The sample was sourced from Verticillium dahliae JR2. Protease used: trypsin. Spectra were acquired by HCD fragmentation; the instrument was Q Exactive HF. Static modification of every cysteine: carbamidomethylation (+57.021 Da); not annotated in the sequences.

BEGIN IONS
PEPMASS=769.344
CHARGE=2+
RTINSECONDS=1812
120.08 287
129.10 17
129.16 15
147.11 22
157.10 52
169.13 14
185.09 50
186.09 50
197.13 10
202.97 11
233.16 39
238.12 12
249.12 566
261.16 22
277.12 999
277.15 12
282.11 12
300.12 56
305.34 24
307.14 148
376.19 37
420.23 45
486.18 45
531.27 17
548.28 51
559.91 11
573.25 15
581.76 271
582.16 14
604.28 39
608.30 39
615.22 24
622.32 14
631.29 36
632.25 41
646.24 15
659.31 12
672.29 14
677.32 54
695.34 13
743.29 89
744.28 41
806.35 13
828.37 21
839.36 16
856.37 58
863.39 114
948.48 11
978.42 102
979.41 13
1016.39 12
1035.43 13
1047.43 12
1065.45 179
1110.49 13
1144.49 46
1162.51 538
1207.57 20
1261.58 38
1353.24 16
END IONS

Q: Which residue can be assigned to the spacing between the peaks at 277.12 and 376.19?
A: Observed 99.07, residue mass 99.07, matched to valine (V).

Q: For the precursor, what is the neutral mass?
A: 1536.673 Da, calculated as (m/z − 1.00728) × 2.

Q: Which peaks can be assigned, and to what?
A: 147.11 = y1 +K, 307.14 = y2 +C, 420.23 = y3 +I, 548.28 = y4 +Q, 677.32 = y5 +E, 863.39 = y7 +GE, 978.42 = y8 +D, 1065.45 = y9 +S, 1162.51 = y10 +P, 581.76 = y10++, 1261.58 = y11 +V, 631.29 = y11++, 277.12 = b2 +FE, 376.19 = b3 +V, 129.10 = y1-H2O, 1144.49 = y10-H2O, 249.12 = a2, 157.10 = PS-CO internal, 169.13 = VP-CO internal, 185.09 = PS internal, 197.13 = VP internal, 282.11 = PSD-H2O internal, 300.12 = PSD internal, 486.18 = PSDGE internal, 615.22 = PSDGEE internal, 120.08 = Imm-F

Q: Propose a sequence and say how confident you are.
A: FEVPSDGEEQICK
Confidence: secure
Could also be: nothing close